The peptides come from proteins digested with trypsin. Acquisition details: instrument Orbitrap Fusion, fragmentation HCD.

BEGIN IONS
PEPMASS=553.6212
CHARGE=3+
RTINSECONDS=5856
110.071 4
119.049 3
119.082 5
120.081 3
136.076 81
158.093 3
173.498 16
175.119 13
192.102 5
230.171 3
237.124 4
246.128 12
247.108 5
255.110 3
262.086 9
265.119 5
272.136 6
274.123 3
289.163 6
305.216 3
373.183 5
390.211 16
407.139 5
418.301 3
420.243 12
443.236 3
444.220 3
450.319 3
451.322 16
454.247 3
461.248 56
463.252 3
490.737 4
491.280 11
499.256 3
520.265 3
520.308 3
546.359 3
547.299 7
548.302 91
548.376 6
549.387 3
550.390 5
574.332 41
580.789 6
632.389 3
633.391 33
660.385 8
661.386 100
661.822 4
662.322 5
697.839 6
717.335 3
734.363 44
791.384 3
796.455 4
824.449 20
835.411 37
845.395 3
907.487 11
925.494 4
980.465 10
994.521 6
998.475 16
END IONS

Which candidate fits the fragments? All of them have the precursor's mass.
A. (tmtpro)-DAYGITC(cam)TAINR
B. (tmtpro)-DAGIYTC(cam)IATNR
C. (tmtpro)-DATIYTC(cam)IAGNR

B. The b and y ions that match come to 9 for A, 14 for B and 5 for C.

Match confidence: very strong, 99%
Labelled peaks: 661.386 -> b4 | 548.302 -> b3 | 136.076 -> Y immonium | 461.248 -> y4 | 734.363 -> y6 | 574.332 -> y5 | 835.411 -> y7 | 633.391 -> a4 | 824.449 -> b5 | 390.211 -> y3 | 998.475 -> y8 | 175.119 -> y1 | 420.243 -> b1 | 246.128 -> internal-C(cam)I-CO | 491.280 -> b2 | 907.487 -> b6-H2O | 980.465 -> y8-H2O | 262.086 -> internal-TC(cam) | 289.163 -> y2 | 272.136 -> y2-NH3 | 247.108 -> internal-YT-H2O | 373.183 -> y3-NH3 | 265.119 -> internal-YT | 237.124 -> internal-YT-CO | 796.455 -> a5 | 925.494 -> b6 | 490.737 -> y8-H2O(2+) | 158.093 -> y1-NH3 | 274.123 -> internal-C(cam)I | 305.216 -> whole tag | 717.335 -> y6-NH3 | 444.220 -> y4-NH3 | 520.308 -> a3 | 443.236 -> y4-H2O